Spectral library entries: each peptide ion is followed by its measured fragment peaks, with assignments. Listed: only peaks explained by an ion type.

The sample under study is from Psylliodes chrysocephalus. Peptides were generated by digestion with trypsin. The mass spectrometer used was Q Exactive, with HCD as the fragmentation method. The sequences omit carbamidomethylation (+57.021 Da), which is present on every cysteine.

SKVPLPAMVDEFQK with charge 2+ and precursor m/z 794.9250
120.081 4 (imm(F))
129.102 39 (y1-H2O)
130.086 5 (y1-NH3)
147.113 10 (y1)
198.124 9 (b2-H2O)
199.108 46 (b2-NH3)
216.134 95 (b2)
287.208 5 (a3)
297.192 48 (b3-H2O)
300.137 4 (int. PAM)
310.213 4 (int. VPL)
315.203 95 (b3)
399.203 7 (int. PAMV)
422.241 5 (y3)
497.345 4 (a5)
514.234 5 (int. PAMVD)
525.340 11 (b5)
532.758 33 (y9++)
534.252 7 (y4-NH3)
551.284 10 (y4)
589.301 2 (y10++)
609.343 4 (int. PLPAMV)
637.827 5 (y11++)
666.311 10 (y5)
687.362 9 (y12++)
765.376 10 (y6)
896.416 9 (y7)
967.458 4 (y8)
1064.509 69 (y9)
1177.592 6 (y10)
1274.645 100 (y11)
1373.713 9 (y12)
Certainty: 0.99